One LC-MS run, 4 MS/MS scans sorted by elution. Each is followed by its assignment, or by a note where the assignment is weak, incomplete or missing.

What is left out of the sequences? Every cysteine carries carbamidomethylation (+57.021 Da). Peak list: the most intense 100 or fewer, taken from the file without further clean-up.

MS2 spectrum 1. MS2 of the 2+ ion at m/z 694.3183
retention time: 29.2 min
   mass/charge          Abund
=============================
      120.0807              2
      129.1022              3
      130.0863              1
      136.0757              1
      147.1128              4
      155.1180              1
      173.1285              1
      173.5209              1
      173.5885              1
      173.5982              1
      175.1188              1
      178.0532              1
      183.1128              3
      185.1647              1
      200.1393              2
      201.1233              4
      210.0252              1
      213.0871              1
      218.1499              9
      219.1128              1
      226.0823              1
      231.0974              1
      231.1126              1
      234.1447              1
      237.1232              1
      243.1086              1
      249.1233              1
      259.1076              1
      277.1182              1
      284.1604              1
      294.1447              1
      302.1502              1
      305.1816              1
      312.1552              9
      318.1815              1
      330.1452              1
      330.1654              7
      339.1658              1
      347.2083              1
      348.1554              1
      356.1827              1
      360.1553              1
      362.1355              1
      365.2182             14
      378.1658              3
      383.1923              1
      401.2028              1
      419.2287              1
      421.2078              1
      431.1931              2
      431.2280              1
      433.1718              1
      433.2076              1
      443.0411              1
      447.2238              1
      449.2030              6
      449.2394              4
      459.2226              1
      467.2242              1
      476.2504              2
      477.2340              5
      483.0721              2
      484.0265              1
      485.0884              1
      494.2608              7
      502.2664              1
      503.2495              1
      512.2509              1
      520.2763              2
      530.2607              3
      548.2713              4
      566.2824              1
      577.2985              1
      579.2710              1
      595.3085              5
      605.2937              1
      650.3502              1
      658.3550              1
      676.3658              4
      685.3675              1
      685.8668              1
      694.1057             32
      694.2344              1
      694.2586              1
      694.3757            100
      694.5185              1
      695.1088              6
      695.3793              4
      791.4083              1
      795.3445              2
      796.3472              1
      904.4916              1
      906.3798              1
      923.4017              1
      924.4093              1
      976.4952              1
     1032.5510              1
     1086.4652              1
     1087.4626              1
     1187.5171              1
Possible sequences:
- LSTYQSEWMSR | 90%
Mods: none | Elemental formula: C60H90N16O20S | Protein: Actin-like protein 8 (ACTL8, Q9H568) | Residues: 347-357 | Observed mass: 1386.622 Da
Fragment annotation:
- 136.08: Imm-Y
- 173.13: a2
- 175.12: y1
- 183.11: b2-H2O
- 201.12: b2
- 284.16: b3-H2O
- 447.22: b4-H2O
- 579.27: y4
- 795.34: y6
- 796.35: y6 isotope
- 906.38: y7-NH3
- 923.40: y7
- 924.41: y7 isotope
- 1086.47: y8
- 1087.46: y8 isotope
- 1187.52: y9

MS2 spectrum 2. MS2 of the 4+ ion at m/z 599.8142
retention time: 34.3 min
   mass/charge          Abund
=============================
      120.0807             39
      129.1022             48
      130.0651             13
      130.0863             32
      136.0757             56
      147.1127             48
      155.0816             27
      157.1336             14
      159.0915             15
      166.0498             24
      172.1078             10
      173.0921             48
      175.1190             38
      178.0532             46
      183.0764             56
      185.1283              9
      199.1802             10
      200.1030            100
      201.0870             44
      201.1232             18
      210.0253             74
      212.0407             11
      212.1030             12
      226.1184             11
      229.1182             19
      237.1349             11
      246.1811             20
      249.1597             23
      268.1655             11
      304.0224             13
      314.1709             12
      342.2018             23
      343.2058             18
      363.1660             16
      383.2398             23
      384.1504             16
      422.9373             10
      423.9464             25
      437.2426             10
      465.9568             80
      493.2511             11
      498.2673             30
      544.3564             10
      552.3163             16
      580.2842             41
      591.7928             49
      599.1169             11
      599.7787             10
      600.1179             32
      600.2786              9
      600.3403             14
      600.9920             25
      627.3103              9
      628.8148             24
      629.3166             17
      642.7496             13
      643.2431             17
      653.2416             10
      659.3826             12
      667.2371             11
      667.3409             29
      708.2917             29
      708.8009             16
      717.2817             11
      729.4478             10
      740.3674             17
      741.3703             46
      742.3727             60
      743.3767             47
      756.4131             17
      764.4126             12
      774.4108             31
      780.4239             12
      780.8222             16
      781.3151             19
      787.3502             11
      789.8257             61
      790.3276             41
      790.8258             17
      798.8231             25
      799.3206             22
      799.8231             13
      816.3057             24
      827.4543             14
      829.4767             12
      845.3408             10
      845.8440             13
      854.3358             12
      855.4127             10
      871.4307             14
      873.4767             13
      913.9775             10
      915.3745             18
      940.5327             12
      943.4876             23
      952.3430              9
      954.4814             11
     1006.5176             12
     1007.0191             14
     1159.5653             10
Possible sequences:
- AELANAGRPLFPGNDVDDQLKR | 99%
Mods: none | Elemental formula: C103H166N32O34 | Protein: Cyclin-dependent kinase 5 (CDK5, Q00535) | Residues: 193-214 | Observed mass: 2395.228 Da
Fragment annotation:
- 120.08: Imm-F
- 173.09: a2
- 175.12: y1
- 183.08: b2-H2O
- 201.09: b2
- 314.17: b3
- 384.15: internal PGND
- 437.24: y7(2+)
- 544.36: y4
- 580.28: y10(2+)
- 627.31: b7
- 628.81: y11(2+)
- 629.32: y11(2+) isotope
- 659.38: y5
- 741.37: b21(3+)
- 774.41: y6
- 873.48: y7
- 913.98: y16(2+)
- 1006.52: y18(2+)
- 1007.02: y18(2+) isotope
- 1159.57: y10

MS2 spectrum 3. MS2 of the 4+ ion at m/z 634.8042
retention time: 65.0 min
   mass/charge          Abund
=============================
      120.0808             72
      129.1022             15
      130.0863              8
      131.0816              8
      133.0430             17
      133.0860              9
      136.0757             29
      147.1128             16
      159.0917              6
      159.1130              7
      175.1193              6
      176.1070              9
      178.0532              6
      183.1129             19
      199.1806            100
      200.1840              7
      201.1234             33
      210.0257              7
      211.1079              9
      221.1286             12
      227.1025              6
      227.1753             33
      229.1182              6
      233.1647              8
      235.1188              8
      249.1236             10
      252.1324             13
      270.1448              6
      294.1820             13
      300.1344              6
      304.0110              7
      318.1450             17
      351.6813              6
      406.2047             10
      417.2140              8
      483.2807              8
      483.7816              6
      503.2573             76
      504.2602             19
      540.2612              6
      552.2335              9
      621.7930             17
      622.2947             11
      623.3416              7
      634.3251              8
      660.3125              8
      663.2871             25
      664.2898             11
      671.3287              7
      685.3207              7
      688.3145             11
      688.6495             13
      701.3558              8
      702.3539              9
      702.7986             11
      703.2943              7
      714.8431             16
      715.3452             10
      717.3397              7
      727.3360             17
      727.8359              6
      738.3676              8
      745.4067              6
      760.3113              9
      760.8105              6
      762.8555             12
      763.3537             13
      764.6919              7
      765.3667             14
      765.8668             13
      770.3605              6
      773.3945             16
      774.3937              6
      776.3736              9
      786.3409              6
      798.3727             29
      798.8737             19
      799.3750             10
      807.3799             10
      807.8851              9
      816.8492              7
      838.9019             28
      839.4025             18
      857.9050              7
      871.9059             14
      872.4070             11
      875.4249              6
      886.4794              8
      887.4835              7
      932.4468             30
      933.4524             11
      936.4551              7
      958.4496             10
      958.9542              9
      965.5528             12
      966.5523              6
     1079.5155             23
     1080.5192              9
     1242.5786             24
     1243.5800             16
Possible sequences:
- EVGTPHGIILDSVDAAFICPGSSR plus a potassium ion in place of a proton (+37.956 Da), site not determined | 90%
Protein: Hemopexin (HPX, P02790) | Residues: 348-371 | Observed mass: 2535.188 Da
Fragment annotation:
- 120.08: Imm-F
- 133.04: Imm-C(cam)
- 175.12: y1
- 201.12: a2
- 211.11: b2-H2O
- 229.12: b2
- 252.13: y5(2+)
- 406.20: y4
- 503.26: y5
- 504.26: y5 isotope
- 660.31: b7-H2O
- 663.29: y6
- 664.29: y6 isotope
- 702.80: y13(2+)
- 703.29: y13(2+) isotope
- 717.34: y20(3+)
- 727.34: b14-H2O(2+)
- 727.84: b14-H2O(2+) isotope
- 760.31: y14(2+)
- 760.81: y14(2+) isotope
- 762.86: b15-H2O(2+)
- 763.35: b15-H2O(2+) isotope
- 773.39: b8-H2O
- 774.39: b8-H2O isotope
- 776.37: y7
- 798.37: b16-H2O(2+)
- 798.87: b16-H2O(2+) isotope
- 799.38: b16-H2O(2+) 2nd isotope
- 807.38: b16(2+)
- 807.89: b16(2+) isotope
- 816.85: y15(2+)
- 871.91: b17-H2O(2+)
- 872.41: b17-H2O(2+) isotope
- 886.48: b9-H2O
- 887.48: b9-H2O isotope
- 958.45: y18(2+)
- 958.95: y18(2+) isotope

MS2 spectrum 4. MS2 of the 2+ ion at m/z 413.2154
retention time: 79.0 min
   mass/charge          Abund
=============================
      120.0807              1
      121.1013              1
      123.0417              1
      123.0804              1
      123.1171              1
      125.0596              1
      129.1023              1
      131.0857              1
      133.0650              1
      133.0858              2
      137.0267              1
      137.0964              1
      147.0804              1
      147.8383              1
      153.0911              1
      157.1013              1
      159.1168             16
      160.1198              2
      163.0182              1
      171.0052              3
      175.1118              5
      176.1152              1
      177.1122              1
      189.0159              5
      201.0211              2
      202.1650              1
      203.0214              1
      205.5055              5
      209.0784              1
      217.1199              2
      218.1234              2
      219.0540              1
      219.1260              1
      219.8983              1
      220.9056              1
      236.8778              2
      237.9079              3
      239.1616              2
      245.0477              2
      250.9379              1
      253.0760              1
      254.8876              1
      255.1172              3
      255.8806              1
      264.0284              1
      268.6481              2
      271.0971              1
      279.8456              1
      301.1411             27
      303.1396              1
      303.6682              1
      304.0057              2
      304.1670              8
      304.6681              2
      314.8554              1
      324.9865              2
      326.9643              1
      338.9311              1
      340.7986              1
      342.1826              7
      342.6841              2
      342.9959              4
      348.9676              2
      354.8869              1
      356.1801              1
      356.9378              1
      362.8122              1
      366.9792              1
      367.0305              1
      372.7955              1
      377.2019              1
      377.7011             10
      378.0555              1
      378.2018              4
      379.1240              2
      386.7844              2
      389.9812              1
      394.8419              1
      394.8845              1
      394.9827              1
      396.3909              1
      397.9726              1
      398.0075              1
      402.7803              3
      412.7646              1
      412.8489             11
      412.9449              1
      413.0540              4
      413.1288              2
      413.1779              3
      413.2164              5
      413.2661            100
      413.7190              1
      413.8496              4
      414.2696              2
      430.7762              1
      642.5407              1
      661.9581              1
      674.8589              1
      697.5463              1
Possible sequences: unidentified
Observed mass: 824.416 Da

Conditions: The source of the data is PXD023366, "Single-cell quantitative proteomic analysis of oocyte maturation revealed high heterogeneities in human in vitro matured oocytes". Species: Homo sapiens. Single-cell label-free proteomics compared human oocytes at the germinal vesicle (immature) stage with metaphase II oocytes matured in vitro or in vivo, to describe protein changes during maturation and heterogeneity of in vitro matured oocytes. Several oocytes were often taken from the same donor. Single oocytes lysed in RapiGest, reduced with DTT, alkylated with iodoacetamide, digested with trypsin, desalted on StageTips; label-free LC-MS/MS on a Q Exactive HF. Recorded for this sample: material: oocyte (single cell); time: metaphase II; treatment: in vitro maturation. For digestion, trypsin was used. MS/MS on Q Exactive HF, fragmentation by HCD.